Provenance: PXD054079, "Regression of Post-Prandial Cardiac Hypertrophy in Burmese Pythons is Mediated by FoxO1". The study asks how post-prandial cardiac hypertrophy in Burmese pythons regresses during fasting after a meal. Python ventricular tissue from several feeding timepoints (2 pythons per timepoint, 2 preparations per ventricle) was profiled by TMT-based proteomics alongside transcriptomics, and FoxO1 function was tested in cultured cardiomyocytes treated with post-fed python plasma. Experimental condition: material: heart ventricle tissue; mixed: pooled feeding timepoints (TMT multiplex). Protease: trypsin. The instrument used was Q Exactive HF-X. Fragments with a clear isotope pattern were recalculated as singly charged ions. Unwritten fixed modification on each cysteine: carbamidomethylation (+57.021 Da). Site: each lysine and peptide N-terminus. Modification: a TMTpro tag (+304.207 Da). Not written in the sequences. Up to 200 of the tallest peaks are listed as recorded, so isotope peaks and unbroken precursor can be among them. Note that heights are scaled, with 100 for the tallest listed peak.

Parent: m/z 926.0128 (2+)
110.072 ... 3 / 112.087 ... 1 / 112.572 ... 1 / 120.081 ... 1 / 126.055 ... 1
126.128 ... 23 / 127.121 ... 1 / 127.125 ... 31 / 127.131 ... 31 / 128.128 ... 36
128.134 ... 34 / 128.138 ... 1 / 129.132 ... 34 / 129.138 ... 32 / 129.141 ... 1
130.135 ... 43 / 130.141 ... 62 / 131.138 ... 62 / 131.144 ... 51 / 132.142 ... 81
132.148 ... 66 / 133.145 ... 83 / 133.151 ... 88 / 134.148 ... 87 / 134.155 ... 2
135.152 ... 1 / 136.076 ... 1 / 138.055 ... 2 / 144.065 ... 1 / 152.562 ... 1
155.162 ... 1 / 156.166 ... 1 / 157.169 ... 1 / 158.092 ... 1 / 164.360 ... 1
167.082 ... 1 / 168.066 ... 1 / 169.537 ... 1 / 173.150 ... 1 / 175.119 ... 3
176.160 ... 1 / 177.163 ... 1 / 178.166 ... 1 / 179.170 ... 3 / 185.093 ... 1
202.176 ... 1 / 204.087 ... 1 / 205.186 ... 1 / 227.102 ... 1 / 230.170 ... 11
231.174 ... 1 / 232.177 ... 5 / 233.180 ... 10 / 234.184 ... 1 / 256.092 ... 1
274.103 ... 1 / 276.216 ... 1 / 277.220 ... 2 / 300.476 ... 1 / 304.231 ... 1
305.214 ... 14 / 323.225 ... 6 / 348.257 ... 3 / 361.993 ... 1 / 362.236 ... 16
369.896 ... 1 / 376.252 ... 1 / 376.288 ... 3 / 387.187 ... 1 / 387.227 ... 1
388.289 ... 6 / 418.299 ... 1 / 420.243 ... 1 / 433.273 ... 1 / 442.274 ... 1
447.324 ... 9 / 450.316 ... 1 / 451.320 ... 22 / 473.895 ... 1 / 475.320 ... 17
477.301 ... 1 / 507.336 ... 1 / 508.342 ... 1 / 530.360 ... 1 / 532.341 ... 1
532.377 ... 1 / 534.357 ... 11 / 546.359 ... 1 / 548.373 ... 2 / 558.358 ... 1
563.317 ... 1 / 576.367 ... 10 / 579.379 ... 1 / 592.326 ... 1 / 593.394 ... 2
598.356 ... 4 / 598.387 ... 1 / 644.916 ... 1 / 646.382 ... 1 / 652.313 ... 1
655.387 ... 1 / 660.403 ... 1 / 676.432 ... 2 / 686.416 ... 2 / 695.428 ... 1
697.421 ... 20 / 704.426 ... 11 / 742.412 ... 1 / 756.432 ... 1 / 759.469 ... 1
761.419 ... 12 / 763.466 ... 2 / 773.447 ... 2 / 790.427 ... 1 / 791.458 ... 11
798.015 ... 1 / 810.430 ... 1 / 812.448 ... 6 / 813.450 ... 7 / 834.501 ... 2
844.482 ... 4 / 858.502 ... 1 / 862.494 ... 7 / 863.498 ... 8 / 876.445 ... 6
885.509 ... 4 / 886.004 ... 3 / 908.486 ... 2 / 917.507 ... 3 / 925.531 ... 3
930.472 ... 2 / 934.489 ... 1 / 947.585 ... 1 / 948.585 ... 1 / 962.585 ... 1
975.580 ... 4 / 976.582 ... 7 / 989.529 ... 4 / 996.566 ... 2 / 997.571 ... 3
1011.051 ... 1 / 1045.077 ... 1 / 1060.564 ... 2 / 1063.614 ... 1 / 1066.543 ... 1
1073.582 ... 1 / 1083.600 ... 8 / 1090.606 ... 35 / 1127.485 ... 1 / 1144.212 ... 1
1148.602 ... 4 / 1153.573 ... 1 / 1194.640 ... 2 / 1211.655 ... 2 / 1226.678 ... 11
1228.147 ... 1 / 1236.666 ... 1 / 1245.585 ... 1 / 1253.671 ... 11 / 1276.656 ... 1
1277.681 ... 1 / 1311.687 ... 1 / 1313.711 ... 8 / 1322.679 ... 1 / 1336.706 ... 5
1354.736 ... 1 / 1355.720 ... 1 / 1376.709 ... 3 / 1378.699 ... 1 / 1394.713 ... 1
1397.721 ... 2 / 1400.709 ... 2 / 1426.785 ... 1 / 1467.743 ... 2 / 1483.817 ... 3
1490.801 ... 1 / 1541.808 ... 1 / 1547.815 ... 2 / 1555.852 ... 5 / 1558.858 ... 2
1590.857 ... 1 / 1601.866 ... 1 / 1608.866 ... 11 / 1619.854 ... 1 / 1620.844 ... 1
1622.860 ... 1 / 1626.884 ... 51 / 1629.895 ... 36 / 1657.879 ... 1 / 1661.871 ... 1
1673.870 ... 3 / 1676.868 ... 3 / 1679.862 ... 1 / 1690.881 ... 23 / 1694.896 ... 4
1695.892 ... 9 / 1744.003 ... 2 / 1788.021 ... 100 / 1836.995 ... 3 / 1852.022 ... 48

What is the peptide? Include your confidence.
1. GITQSALDYM[Oxidation]K: 0.99

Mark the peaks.
451.320  y1
598.356  y2
761.419  y3
876.445  y4
989.529  y5
1060.564  y6
1376.709  y9
362.236  b1
475.320  b2
576.367  b3
704.426  b4
791.458  b5
862.494  b6
975.580  b7
1090.606  b8
1253.671  b9
1400.709  b10
534.357  y2-CH4SO
697.421  y3-CH4SO
812.448  y4-CH4SO
925.531  y5-CH4SO
996.566  y6-CH4SO
1083.600  y7-CH4SO
1211.655  y8-CH4SO
558.358  b3-H2O
686.416  b4-H2O
773.447  b5-H2O
844.482  b6-H2O
1073.582  b8-NH3
1336.706  b10-CH4SO
447.324  a2
548.373  a3
676.432  a4
763.466  a5
834.501  a6
947.585  a7
917.507  precursor-NH3++
387.187  int(SALD)
136.076  Imm-Y
305.214  intact tag
126.128  reporter ion
127.121  reporter ion
127.125  reporter ion
127.131  reporter ion
128.128  reporter ion
128.134  reporter ion
128.138  reporter ion
129.132  reporter ion
129.138  reporter ion
129.141  reporter ion
130.135  reporter ion
130.141  reporter ion
131.138  reporter ion
131.144  reporter ion
132.142  reporter ion
132.148  reporter ion
133.145  reporter ion
133.151  reporter ion
134.148  reporter ion
134.155  reporter ion
135.152  reporter ion
997.571  y6-CH4SO iso1

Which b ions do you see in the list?
b1, b2, b3, b4, b5, b6, b7, b8, b9 and b10.

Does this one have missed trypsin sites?
Zero.

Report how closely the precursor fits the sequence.
Calc. m/z 926.0125, error +0.3 ppm.

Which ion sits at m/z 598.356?
Identity of m/z 598.356: y2 - the last 2 residues (MK), charge 1+.